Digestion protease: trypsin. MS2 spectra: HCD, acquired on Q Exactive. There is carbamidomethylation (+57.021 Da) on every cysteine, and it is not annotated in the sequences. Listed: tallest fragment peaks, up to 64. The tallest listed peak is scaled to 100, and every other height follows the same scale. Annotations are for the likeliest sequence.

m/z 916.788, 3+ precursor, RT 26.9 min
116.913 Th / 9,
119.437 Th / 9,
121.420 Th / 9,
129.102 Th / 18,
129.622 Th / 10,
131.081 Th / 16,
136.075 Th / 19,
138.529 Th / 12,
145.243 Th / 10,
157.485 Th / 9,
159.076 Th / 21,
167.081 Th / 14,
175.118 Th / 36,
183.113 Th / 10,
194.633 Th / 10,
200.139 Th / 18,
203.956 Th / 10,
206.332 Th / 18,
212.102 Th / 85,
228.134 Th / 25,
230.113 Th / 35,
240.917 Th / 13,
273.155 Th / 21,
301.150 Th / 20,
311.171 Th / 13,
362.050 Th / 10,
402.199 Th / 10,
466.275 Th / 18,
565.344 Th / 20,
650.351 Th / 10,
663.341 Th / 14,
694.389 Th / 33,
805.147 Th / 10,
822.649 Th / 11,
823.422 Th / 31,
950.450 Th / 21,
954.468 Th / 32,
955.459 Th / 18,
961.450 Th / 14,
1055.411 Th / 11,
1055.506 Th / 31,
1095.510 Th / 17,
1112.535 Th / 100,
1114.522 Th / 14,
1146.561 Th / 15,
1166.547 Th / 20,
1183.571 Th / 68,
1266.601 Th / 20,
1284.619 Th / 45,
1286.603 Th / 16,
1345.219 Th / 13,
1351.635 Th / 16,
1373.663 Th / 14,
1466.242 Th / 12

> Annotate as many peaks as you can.
- y1 +R, 175.12
- y3 +YK, 466.28
- y4 +V, 565.34
- y5 +E, 694.39
- y6 +E, 823.42
- y7 +M, 954.47
- y8 +T, 1055.51
- y9 +G, 1112.54
- y10 +A, 1183.57
- y11 +T, 1284.62
- b2 +AS, 159.08
- b3 +A, 230.11
- b4 +A, 301.15
- b5 +T, 402.20
- b11, 961.45
- b14 +YLN, 1351.64
- y9-NH3, 1095.51
- y10-NH3, 1166.55
- y11-H2O, 1266.60
- b3-H2O, 212.10
- a2, 131.08
- a4, 273.16
- internal LN-CO, 200.14
- internal LN, 228.13
- immonium Y, 136.08

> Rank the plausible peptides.
#1 ASAATGETKGSYLNITAGTMEEVYKR | very strong, 99%

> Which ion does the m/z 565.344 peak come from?
m/z 565.344 is due to y4, that is, the last 4 residues (VYKR), charge 1+.

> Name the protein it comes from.
Ribulose bisphosphate carboxylase large chain (rbcL, Q9TK52), residues 232 to 257.

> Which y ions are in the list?
y1, y3, y4, y5, y6, y7, y8, y9, y10 and y11.

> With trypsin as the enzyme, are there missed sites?
It contains 2, located after K9 and K25.